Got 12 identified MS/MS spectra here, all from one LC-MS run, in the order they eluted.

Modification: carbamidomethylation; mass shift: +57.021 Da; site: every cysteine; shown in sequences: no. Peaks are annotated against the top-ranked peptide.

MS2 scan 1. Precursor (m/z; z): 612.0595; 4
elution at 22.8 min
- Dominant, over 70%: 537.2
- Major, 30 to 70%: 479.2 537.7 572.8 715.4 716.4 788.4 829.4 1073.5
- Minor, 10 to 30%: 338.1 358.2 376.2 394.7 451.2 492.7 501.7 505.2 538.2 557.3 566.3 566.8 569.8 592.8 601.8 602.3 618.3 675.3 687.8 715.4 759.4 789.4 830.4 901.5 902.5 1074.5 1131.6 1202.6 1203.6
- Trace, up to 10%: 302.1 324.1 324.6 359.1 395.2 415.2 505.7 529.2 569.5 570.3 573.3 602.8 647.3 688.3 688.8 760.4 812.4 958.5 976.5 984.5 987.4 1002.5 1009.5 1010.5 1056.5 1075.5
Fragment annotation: 376.2 [y3 +SNR], 618.3 [y4 +K[GG]], 715.4 [y5 +P], 829.4 [y6 +N], 415.2 [y6++], 976.5 [y7 +M[Oxidation]], 1073.5 [y8 +P], 537.2 [y8++], 572.8 [y9++ +A], 687.8 [y11++ +TE], 759.4 [y19+++], 812.4 [y6-NH3], 1056.5 [y8-NH3], 358.2 [y3-H2O or y5++], 716.4 [y5 isotope], 830.4 [y6 isotope], 1074.5 [y8 isotope]
Best match: VAPEDHPVLLTEAPM[Oxidation]NPK[GG]SNR, 99%
Molecular formula: C104H169N31O35S
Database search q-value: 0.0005
Source protein: Actin (O65204)
Location: 98-118
Residues whose order the peaks leave open: V1-A2, P3-L10, T11-E12, S19-R21

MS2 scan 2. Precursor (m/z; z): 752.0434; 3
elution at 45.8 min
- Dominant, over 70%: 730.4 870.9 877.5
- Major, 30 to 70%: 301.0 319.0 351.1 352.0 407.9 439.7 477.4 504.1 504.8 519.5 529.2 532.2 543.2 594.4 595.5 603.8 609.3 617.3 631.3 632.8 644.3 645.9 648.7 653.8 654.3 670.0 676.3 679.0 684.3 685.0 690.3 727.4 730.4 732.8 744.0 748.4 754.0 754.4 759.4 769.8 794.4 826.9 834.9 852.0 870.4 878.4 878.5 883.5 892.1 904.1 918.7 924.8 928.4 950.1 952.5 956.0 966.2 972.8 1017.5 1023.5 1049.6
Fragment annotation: 617.3 [y5], 730.4 [y6 +L], 877.5 [y7 +F], 1049.6 [y9 +TA], 631.3 [y11++ +PN], 834.9 [y15++], 870.9 [y16++ +A], 952.5 [y17++ +Y], 653.8 [b12++], 878.4 [y7 isotope]
Best match: GFFYAIGHTPNTAFLENQVK, 99%
Molecular formula: C106H152N26O29
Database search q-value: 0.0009
Source protein: Thioredoxin reductase (ntr1, W8VNN5)
Location: 243-262
Residues whose order the peaks leave open: G1-F3, I6-T9, P10-N11, E16-K20

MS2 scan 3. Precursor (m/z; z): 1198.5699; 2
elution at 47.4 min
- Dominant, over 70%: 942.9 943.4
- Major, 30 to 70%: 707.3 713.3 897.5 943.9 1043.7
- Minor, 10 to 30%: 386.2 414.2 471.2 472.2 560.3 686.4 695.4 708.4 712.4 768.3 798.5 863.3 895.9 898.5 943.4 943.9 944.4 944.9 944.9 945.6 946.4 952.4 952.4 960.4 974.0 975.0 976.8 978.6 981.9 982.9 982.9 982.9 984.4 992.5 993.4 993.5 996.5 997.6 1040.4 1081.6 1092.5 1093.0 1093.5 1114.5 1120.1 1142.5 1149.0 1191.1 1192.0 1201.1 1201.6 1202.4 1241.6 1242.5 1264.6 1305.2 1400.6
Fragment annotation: 707.3 [y6], 1242.5 [y10], 1400.6 [y12 +TG], 943.4 [y16++], 1092.5 [y19++ +NSP], 414.2 [b4], 897.5 [b8], 996.5 [b9 +V], 978.6 [b9-H2O], 386.2 [a4], 708.4 [y6 isotope], 898.5 [b8 isotope]
Best match: IVNSPCILVTGEYGWSANMER, 90%
Molecular formula: C104H162N28O33S2
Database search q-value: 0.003
Residues whose order the peaks leave open: I1-V2, N3-S4, C6-L8, T10-G11, E12-W15, S16-R21

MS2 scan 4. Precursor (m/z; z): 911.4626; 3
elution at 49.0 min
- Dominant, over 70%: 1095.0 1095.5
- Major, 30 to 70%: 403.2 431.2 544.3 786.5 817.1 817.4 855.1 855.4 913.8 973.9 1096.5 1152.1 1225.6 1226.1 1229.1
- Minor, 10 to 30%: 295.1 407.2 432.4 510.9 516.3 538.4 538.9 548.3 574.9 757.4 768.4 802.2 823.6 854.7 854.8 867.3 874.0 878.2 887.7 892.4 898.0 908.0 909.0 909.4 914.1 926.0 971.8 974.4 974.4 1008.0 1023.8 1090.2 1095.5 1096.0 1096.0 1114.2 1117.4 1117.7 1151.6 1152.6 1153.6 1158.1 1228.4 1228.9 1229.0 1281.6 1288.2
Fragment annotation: 407.2 [y3 +MEK], 892.4 [y15++], 973.9 [y16++ +Y], 1095.5 [y17++ +K[GG]], 1152.1 [y18++ +I], 1225.6 [y19++ +F], 817.4 [y19+++], 1281.6 [y20++ +L], 855.1 [y20+++], 431.2 [b4], 544.3 [b5 +I], 786.5 [b6 +K[GG]], 1229.1 [b20++], 516.3 [a5], 768.4 [b6-H2O or y18+++], 432.4 [b4 isotope]
Best match: GILFIK[GG]YPIEHGIVTNWDDMEK, 90%
Molecular formula: C126H190N30O36S
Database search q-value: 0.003
Source protein: Actin (O65204)
Location: 65-86
Residues whose order the peaks leave open: G1-I2, P8-D19, E21-K22

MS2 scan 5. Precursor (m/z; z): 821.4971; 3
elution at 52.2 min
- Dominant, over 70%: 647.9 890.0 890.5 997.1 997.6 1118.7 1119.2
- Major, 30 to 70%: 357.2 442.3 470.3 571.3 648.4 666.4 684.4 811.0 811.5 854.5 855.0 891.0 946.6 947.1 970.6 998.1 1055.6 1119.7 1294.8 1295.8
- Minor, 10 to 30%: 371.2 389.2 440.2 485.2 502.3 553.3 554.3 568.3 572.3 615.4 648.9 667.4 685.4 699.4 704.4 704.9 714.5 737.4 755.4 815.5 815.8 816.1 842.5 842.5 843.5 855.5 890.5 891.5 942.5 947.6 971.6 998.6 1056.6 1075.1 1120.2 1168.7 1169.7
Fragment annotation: 389.2 [y2 +K[GG]K], 502.3 [y3 +L], 615.4 [y4 +L], 714.5 [y5 +V], 842.5 [y6 +Q], 970.6 [y7 +Q], 1294.8 [y10 +PNI], 647.9 [y10++], 704.4 [y11++ +L], 855.0 [y15++], 890.5 [y16++ +A], 947.1 [y17++ +I], 997.6 [y18++ +T], 1075.1 [y20++ +GV], 1119.2 [y21++ +S], 371.2 [b4], 470.3 [b5 +V], 571.3 [b6 +T], 684.4 [b7 +I], 755.4 [b8 +A], 1055.6 [b12], 1168.7 [b13 +L], 485.2 [y3-NH3], 553.3 [b6-H2O], 666.4 [b7-H2O], 737.4 [b8-H2O], 811.0 [y14++ or b17++], 815.8 [precursor-H2O+++], 572.3 [b6 isotope], 685.4 [b7 isotope], 843.5 [y6 isotope], 971.6 [y7 isotope], 1056.6 [b12 isotope], 1169.7 [b13 isotope], 1295.8 [y10 isotope]
Best match: LLSGVTIASGGVLPNIQQVLLK[GG]K, 99%
Molecular formula: C111H196N30O32
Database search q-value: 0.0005
Source protein: Histone H2A (P40279)
Location: 111-133
Residues whose order the peaks leave open: S9-V12, P14-I16, K22-K23

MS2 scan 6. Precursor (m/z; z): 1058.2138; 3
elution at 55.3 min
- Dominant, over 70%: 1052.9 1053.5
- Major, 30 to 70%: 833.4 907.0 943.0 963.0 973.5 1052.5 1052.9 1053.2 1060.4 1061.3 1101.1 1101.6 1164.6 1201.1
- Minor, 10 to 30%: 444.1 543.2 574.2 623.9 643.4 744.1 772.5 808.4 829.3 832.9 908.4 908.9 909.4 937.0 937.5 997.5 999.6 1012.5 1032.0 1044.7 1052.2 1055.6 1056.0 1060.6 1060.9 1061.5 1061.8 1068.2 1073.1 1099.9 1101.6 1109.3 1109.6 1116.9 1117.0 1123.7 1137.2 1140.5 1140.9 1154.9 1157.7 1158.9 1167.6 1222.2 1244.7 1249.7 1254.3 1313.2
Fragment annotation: 643.4 [y5], 832.9 [y18++], 907.0 [y19++ +F], 1101.1 [y23++], 1164.6 [y24++ +Q], 1249.7 [y26++ +GL], 574.2 [b5], 973.5 [b9], 908.9 [b17++], 937.0 [b18++ +G], 1044.7 [b21++ +GGT], 1073.1 [b22++ +G], 1116.9 [b23++ +S], 1012.5 [b10-H2O], 1052.5 [precursor-H2O+++]
Best match: LADNCTGLQGFLAFHAVGGGTGSGLGALLLER, 90%
Molecular formula: C139H222N40O43S
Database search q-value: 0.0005
Source protein: Tubulin alpha chain (Q9AQX2)
Location: 125-156
Residues whose order the peaks leave open: L1-C5, G7-L8, G10-A13, H15-V17, G19-T21, G24-A27, L28-R32

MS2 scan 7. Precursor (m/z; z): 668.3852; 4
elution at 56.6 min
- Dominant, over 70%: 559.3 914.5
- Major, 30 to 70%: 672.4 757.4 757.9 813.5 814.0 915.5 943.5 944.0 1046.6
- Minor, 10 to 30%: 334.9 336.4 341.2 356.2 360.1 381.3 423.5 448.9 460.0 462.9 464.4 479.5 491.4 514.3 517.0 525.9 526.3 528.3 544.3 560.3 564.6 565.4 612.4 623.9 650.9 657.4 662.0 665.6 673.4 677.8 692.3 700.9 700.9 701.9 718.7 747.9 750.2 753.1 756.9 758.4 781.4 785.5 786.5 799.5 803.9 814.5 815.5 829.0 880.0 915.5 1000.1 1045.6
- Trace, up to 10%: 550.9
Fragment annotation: 559.3 [y5], 672.4 [y6 +I], 785.5 [y7 +L], 914.5 [y8 +E], 1045.6 [y9 +M], 829.0 [y15++], 356.2 [b4], 526.3 [b6 +GL], 650.9 [b15++], 700.9 [b16++ +V], 757.4 [b17++ +L], 814.0 [b18++ +I], 944.0 [b20++ +ME], 1000.1 [b21++ or y20++], 560.3 [y5 isotope]
Best match: GGKIGLFGGAGVGKTVLIMELINNIAK, 99%
Molecular formula: C121H208N32O33S
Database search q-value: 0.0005
Source protein: ATP synthase subunit beta, chloroplastic (atpB, P31476)
Location: 154-180
Residues whose order the peaks leave open: G1-I4, G5-L6, F7-V12, G13-T15, N23-K27

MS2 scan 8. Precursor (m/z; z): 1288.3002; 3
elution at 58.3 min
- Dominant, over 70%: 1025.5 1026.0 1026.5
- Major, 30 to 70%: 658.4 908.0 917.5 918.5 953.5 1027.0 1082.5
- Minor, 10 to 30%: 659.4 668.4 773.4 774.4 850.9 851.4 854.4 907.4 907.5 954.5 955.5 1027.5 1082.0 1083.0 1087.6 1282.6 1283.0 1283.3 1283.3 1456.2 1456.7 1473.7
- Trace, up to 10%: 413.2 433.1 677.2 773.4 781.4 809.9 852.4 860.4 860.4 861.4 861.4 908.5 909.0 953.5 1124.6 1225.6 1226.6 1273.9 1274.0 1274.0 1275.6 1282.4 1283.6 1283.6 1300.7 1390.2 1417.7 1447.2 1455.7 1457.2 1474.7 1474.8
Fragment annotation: 658.4 [y6], 773.4 [y7 +D], 860.4 [y8 +S], 917.5 [y9 +G], 1087.6 [y11 +GL], 809.9 [y16++], 1026.0 [y20++], 1082.5 [y21++ +L], 1225.6 [y24++ +TGE], 1455.7 [y28++], 668.4 [b6], 854.4 [b8 +GE], 953.5 [b9 +V], 1300.7 [b12 +PSY], 850.9 [b16++], 907.5 [b17++ +L], 1473.7 [b28++], 1283.6 [b12-NH3], 954.5 [b9 isotope]
Best match: WLGPLTGEVPSYLTGELPGDYGWDTAGLGSDPTTLAR, 90%
Molecular formula: C175H260N42O57
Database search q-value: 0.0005
Residues whose order the peaks leave open: W1-T6, G7-E8, P10-Y12, T14-E16, P18-Y21, G22-A26, G27-L28, P32-R37

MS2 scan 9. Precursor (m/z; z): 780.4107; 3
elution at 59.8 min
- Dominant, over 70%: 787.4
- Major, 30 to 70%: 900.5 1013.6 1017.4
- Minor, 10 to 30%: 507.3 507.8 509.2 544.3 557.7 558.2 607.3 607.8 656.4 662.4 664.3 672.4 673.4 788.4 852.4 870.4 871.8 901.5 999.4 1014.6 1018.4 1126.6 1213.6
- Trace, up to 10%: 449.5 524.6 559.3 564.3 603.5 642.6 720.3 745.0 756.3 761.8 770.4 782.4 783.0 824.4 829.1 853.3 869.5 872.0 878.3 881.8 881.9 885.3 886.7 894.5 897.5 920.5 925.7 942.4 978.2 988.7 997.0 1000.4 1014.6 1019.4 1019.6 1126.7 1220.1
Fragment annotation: 544.3 [y5], 672.4 [y6 +Q], 787.4 [y7 +D], 900.5 [y8 +L], 1013.6 [y9 +L], 507.3 [y9++], 1126.6 [y10 +I], 564.3 [y10++], 662.4 [y12++ +PV], 870.4 [b7], 1017.4 [b8 +F], 1213.6 [b10 +PV], 607.3 [b10++], 664.3 [b11++ +I], 720.3 [b12++ +L], 770.4 [y7-NH3], 852.4 [b7-H2O], 999.4 [b8-H2O], 788.4 [y7 isotope], 853.3 [b7-H2O isotope], 901.5 [y8 isotope], 1000.4 [b8-H2O isotope], 1014.6 [y9 isotope], 1018.4 [b8 isotope]
Best match: M[Oxidation]PTFFETFPVILLDQNGVVR, 90%
Molecular formula: C109H167N25O30S
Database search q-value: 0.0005
Source protein: Photosystem II CP47 reaction center protein (psbB, P14813)
Location: 359-378
Residues whose order the peaks leave open: M1-T7, P9-V10, N16-R20

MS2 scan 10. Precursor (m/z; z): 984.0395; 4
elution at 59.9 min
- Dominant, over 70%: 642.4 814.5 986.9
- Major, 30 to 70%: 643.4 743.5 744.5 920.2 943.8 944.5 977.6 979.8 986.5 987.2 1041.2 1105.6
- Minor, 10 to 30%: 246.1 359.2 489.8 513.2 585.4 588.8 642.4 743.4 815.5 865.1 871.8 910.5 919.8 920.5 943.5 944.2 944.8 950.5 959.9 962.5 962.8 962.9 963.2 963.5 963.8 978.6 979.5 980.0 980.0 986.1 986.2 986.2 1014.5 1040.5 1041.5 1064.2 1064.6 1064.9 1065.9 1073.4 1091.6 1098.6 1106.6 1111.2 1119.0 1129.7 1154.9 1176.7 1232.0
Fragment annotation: 246.1 [y2 +AR], 359.2 [y3 +L], 585.4 [y5 +LL], 642.4 [y6 +G], 743.5 [y7 +T], 814.5 [y8 +A], 977.6 [y9 +Y], 1105.6 [y11 +GA], 1176.7 [y12 +A], 588.8 [y12++], 513.2 [b5], 1014.5 [b20++], 920.2 [b27+++], 943.8 [b28+++ +A], 962.8 [b29+++ +G], 986.5 [b30+++ +A], 1154.9 [b35+++], 920.5 [b10-H2O], 910.5 [a10], 979.8 [precursor-H2O++++], 744.5 [y7 isotope], 815.5 [y8 isotope], 1106.6 [y11 isotope]
Best match: IQGDVVLAAAYAHELPIHGAVVGLTNFAGAYATGLLLAR, 90%
Molecular formula: C181H286N48O50
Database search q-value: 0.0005
Source protein: 60S large subunit ribosomal protein uL18 (A0A7L5NT06)
Location: 68-106
Residues whose order the peaks leave open: I1-V5, V6-A20, V21-F27, A38-R39

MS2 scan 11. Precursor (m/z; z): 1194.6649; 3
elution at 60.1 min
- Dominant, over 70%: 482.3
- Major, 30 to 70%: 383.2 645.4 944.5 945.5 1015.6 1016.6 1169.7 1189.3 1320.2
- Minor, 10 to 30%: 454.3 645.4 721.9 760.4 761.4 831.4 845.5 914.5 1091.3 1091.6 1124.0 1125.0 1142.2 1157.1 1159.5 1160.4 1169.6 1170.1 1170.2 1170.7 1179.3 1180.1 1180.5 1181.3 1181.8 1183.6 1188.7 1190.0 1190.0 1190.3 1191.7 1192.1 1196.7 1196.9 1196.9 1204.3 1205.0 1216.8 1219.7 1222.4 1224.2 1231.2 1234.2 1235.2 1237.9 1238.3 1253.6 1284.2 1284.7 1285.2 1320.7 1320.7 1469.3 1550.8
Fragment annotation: 721.9 [y14++], 914.5 [y18++], 1091.6 [y21++ +LLE], 1169.7 [y23++ +GV], 1284.2 [y25++ +TQ], 1469.3 [y29++], 1550.8 [y30++ +Y], 383.2 [b4], 482.3 [b5 +V], 645.4 [b6 +Y], 760.4 [b7 +D], 831.4 [b8 +A], 944.5 [b9 +L], 1015.6 [b10 +A], 1231.2 [b24-H2O++], 454.3 [a5], 1188.7 [precursor-H2O+++], 945.5 [b9 isotope]
Best match: VLVAVYDALATQGVLLEGTLLKPNMVTPGVDSGIK, 90%
Molecular formula: C162H273N39O49S
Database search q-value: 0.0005
Source protein: Fructose-bisphosphate aldolase (alp, Q42728)
Location: 347-381
Residues whose order the peaks leave open: V1-A4, T11-Q12, G13-V14, L15-E17, G18-L21, K22-K35

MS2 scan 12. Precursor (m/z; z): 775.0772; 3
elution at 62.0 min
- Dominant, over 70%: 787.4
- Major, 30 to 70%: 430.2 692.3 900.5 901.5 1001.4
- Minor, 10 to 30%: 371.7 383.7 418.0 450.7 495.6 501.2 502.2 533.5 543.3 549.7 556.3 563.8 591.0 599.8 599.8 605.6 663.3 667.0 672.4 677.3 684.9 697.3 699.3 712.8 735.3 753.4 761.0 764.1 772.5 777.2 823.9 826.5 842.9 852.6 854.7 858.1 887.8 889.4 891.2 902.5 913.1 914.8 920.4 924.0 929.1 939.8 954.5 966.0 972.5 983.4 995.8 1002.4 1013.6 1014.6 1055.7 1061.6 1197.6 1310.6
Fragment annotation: 430.2 [y4], 672.4 [y6 +QN], 787.4 [y7 +D], 900.5 [y8 +L], 450.7 [y8++], 1013.6 [y9 +L], 563.8 [y10++ +I], 924.0 [y16++], 753.4 [b6], 1001.4 [b8 +TF], 1197.6 [b10 +PV], 599.8 [b10++], 1310.6 [b11 +I], 712.8 [b12++ +L], 826.5 [b14++ +LD], 983.4 [b8-H2O], 735.3 [b6-H2O or y13++], 1002.4 [b8 isotope], 1014.6 [y9 isotope]
Best match: MPTFFETFPVILLDQNGVVR, 99%
Molecular formula: C109H167N25O29S
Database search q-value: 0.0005
Source protein: Photosystem II CP47 reaction center protein (psbB, P14813)
Location: 359-378
Residues whose order the peaks leave open: M1-F4, F5-E6, T7-F8, P9-V10, Q15-N16, G17-R20

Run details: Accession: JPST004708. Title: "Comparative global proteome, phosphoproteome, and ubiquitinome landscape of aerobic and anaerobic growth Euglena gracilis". Taxon: Euglena gracilis. The sample: strain: NIES-48; material: cells; treatment: anaerobic (sealed, dark, no shaking, 2 days); medium: nitrogen-free modified Cramer-Myers medium pH 3.5; extract: K-epsilon-GG ubiquitin remnant peptide enrichment; method: timsTOF HT, 60 min gradient, DDA. The peptides come from proteins digested with trypsin. Low-resolution MS/MS; allow 0.5 m/z on fragment masses.